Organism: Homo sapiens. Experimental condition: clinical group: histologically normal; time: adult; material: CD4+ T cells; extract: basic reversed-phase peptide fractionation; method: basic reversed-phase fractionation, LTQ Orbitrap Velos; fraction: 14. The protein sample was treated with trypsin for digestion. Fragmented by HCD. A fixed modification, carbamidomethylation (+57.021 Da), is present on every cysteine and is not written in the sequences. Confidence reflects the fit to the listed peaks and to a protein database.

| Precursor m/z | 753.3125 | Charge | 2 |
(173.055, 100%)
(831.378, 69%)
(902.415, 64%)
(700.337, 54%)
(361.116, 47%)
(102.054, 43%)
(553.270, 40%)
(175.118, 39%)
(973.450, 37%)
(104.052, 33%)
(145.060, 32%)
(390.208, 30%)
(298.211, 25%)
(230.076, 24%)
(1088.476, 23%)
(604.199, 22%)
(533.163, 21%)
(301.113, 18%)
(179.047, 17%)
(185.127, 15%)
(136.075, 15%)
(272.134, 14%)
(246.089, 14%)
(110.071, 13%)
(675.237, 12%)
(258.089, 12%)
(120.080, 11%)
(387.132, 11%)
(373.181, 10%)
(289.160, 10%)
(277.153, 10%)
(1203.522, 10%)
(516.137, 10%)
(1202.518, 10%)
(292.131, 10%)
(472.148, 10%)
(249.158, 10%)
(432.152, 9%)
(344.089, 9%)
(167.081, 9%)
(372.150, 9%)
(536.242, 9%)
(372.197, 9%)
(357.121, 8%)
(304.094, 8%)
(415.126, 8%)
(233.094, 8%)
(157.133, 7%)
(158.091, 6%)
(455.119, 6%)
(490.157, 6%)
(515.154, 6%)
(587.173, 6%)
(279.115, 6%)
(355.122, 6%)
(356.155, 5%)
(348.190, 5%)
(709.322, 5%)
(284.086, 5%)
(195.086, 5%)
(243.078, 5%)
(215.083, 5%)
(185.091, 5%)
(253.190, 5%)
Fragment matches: y1 (175.12) | y2 (289.16) | y3 (390.21) | y4 (553.27) | y5 (700.34) | y6 (831.38) | y7 (902.42) | y8 (973.45) | y9 (1088.48) | y10 (1202.52) | b1 (173.06) | b2 (304.09) | b4 (533.16) | b5 (604.20) | b6 (675.24) | y1-NH3 (158.09) | y2-NH3 (272.13) | y3-H2O (372.20) | y3-NH3 (373.18) | y4-NH3 (536.24) | b4-H2O (515.15) | b4-NH3 (516.14) | b5-NH3 (587.17) | a1 (145.06) | internal ND (230.08) | internal MN (246.09) | internal MF (279.12) | internal NDA (301.11) | internal MND (361.12) | internal NDAA (372.15) | internal MNDA (432.15) | immonium E (102.05) | immonium M (104.05) | immonium F (120.08) | immonium Y (136.08) | y10 isotope (1203.52)
Candidate: [+43.0058]-EMNDAAMFYTNR [0.99]
Mods: carbamylation on the N-terminus
Theoretical neutral mass: 1504.6075 Da
Precursor mass error: +2.0 ppm
Matched intensity: 78%
Backbone bonds with an ion: 11 of 11
From protein: Adenylyl cyclase-associated protein 1 (CAP1, Q01518)
Position in protein: 156-167
Taxon: Homo sapiens
Neutral mass: 1504.610 Da